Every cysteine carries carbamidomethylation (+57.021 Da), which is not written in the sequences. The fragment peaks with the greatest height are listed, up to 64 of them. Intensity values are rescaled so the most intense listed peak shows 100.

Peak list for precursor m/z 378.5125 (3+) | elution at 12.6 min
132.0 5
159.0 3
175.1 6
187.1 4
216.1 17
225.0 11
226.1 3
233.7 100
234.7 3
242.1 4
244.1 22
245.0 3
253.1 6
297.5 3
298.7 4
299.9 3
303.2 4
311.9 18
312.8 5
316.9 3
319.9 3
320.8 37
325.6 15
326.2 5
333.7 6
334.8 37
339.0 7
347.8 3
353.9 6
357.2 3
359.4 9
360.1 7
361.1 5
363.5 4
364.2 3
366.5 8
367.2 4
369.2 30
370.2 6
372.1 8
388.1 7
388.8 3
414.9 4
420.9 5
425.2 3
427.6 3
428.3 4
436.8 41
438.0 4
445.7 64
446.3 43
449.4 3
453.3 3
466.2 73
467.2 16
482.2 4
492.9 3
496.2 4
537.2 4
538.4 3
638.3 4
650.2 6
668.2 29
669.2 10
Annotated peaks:
- y1, 175.1
- y3, 369.2
- y4, 466.2
- y4++, 233.7
- y5, 537.2
- y6, 638.3
- y8++, 445.7
- b2, 244.1
- b4, 496.2
- b6, 668.2
- b6++, 334.8
- b9+++, 320.8
- y8-H2O++, 436.8
- b6-H2O++, 325.6
- a2, 216.1
- imm W, 159.0
- y3 isotope, 370.2
- y4 isotope, 467.2
- b6 isotope, 669.2
Best hit: GWDHTAPGHR
Reliability: 99%
Modifications: none | Chemical formula: C49H68N18O14 | Calculated mass: 1132.5162 Da | Matched intensity: 67% | Backbone bonds with an ion: 6 of 9 | Order not shown by the fragments: G1-W2, D3-H4, G8-H9

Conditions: Recorded for this sample: run type: standard; material: synthetic tryptic peptide pool. Spectra were recorded on Orbitrap Fusion ETD using CID fragmentation. Fragment m/z values are accurate only to about 0.5. Source: synthetic peptides.